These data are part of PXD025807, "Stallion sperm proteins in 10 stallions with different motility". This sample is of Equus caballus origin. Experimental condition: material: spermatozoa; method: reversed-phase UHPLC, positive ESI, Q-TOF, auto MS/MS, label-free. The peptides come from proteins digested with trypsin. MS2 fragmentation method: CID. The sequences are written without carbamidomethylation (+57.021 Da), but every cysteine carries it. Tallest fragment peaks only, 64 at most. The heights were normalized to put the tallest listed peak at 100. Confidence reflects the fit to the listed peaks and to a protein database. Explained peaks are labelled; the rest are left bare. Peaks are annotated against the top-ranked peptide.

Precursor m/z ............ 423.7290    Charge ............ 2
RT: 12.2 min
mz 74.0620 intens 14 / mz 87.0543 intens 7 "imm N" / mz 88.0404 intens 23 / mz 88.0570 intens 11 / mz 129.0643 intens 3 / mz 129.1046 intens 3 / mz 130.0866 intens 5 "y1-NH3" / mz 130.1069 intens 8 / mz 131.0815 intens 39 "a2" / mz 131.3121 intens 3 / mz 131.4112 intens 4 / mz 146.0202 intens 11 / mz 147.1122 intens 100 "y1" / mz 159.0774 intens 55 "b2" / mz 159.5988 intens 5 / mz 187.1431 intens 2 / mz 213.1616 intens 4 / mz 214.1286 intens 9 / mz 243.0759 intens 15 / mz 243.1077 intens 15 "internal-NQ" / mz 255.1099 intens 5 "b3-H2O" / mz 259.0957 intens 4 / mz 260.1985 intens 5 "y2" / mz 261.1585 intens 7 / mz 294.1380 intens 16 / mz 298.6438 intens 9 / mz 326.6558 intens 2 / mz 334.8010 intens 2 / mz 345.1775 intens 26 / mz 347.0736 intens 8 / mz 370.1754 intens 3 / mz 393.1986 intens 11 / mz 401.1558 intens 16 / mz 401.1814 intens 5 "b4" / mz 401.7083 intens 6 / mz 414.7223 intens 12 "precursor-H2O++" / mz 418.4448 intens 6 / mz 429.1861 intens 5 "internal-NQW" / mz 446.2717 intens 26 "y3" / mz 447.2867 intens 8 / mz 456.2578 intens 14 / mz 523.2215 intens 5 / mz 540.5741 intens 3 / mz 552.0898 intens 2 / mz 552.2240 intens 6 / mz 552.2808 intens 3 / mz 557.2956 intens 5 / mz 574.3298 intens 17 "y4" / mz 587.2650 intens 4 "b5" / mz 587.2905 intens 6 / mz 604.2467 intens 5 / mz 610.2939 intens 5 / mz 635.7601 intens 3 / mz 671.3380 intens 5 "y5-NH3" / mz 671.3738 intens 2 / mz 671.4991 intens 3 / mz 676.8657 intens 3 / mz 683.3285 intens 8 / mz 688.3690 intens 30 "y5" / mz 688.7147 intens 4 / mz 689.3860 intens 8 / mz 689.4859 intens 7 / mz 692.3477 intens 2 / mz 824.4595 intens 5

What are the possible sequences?
GTNQWIK
P(correct): 0.98
Competing matches: n/a

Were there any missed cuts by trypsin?
Zero missed sites.

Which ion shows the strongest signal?
Ion: y1. m/z: 147.1122. Corresponds to the last residue (K), charge 1+.